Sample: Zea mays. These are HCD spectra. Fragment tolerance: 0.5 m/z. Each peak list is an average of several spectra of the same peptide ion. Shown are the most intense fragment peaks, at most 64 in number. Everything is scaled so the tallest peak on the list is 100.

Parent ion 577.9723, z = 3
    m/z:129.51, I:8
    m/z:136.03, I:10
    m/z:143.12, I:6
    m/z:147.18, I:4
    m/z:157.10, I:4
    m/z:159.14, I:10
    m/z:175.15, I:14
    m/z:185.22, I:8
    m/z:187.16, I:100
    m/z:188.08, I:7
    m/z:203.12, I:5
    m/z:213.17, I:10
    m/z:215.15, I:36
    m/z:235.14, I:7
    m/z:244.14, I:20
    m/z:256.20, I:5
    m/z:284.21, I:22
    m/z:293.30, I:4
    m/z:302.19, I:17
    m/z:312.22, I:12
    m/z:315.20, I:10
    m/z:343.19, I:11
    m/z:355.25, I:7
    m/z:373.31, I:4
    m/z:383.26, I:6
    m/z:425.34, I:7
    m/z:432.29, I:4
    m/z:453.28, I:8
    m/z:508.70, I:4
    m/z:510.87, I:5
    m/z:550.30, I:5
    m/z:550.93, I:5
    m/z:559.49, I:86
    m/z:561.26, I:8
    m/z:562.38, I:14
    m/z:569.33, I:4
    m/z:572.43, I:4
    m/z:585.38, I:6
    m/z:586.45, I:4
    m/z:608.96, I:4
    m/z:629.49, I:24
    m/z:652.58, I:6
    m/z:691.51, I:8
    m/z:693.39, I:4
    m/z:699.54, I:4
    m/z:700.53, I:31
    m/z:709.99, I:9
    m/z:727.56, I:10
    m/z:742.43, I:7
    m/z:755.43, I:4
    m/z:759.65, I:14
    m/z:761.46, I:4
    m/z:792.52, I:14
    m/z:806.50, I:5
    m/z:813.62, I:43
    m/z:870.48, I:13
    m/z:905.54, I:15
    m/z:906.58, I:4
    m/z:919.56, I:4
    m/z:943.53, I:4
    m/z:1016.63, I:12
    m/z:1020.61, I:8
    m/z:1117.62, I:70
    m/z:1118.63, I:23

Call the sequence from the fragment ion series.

The 3+ precursor at m/z 577.9723 corresponds to a neutral mass of 1730.895 Da.

The y ladder begins at 19.018 (water plus a proton) and is read from the C-terminus:
y1 175.15: +156.13 = R
y2 312.22: +137.07 = H
y3 425.34: +113.12 = L/I
y4 562.38: +137.04 = H
y5 691.51: +129.13 = E
y6 792.52: +101.01 = T
y7 905.54: +113.02 = L/I
y8 1020.61: +115.07 = D
y9 1117.62: +97.01 = P
Delta mass, final y ion to intact peptide (MH+): 614.28 = an unresolved gap

These steps get as far as <614.28>PDLTEHLHR, leaving the gaps open. Read L as L or I.

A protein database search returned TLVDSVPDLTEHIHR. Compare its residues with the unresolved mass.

614.28 Da is TLVDSV, whose residues add up to 614.328.
The peptide's calculated mass is 1730.895 Da.

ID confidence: 99%
Identified fragments: 187.16 [a2] | 559.49 [y9^2+] | 1117.62 [y9] | 215.15 [b2] | 1118.63 [y9 isotope] | 905.54 [y7] | 792.52 [y6] | 562.38 [y4] | 759.65 [y13^2+] | 175.15 [y1] | 312.22 [y2] | 213.17 [y3^2+] | 709.99 [y12^2+] | 1020.61 [y8] | 453.28 [y7^2+] | 691.51 [y5] | 425.34 [y3] | 652.58 [y11^2+] | 510.87 [y8^2+] | 550.30 [y9-H2O^2+] | 906.58 [y7 isotope] | 608.96 [y10^2+]